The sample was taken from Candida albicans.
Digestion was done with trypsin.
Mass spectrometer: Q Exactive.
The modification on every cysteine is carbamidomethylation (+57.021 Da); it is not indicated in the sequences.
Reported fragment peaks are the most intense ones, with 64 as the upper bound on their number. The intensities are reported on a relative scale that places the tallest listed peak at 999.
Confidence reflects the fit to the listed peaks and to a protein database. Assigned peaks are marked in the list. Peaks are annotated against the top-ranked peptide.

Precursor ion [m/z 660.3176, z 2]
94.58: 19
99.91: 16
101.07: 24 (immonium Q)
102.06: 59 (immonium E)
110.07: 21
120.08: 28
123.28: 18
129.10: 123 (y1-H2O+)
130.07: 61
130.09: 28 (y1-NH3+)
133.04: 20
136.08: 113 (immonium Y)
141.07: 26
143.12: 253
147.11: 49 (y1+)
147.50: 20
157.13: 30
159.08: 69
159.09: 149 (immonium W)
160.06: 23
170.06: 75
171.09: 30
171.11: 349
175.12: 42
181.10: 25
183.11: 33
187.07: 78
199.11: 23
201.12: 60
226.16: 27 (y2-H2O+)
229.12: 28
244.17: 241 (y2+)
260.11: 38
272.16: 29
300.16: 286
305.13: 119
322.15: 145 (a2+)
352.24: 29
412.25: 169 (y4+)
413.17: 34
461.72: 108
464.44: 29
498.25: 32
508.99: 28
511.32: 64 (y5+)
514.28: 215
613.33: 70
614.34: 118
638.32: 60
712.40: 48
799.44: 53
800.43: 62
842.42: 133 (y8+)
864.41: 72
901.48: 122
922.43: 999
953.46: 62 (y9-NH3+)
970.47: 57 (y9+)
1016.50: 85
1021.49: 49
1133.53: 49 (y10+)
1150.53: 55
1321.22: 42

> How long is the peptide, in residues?
Number of residues: 11.

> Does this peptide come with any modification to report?
Negative.

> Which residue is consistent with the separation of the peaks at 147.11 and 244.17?
The observed gap, 97.06, agrees with the residue mass of proline (P), 97.05.

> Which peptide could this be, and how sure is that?
WYQSEDVPAPK
Confidence: 99%

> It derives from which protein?
Large ribosomal subunit protein eL6 (RPL6, A0A1D8PCX8), residues 8 to 18.

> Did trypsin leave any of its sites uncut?
No.

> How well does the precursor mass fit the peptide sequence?
+1.0 ppm, based on a calculated m/z of 660.3170.

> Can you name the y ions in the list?
y1, y2, y4, y5, y8, y9 and y10.